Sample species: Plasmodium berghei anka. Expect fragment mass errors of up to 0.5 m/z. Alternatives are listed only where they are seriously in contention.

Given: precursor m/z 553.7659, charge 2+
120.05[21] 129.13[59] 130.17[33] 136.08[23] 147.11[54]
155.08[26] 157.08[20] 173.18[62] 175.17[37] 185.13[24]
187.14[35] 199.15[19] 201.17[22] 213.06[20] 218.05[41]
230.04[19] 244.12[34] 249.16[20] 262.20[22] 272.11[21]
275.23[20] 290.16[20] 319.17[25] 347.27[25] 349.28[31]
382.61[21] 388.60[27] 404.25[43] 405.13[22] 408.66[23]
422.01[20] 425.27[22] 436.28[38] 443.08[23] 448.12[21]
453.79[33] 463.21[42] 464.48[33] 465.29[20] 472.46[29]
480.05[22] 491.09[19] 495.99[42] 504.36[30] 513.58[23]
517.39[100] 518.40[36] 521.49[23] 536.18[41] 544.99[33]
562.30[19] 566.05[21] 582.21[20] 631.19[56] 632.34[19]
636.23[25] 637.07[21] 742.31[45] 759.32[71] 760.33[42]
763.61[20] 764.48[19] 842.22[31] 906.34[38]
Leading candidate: KDC(+57.02)INQSNK, fairly high
PTMs: carbamidomethylation on C3
Calculated mass: 1105.5186 Da
Bonds covered: 6 of 8
Precursor neutral mass: 1105.517 Da
Order taken from the database: K1-D2, S7-N8
Fragment assignments: y1 at 147.11, b2 at 244.12, b3 at 404.25, b4 at 517.39, b5 at 631.19, b6 at 759.32, y1-H2O at 129.13, precursor-H2O 2+ at 544.99, b4 M+1 at 518.40, b5 M+1 at 632.34, b6 M+1 at 760.33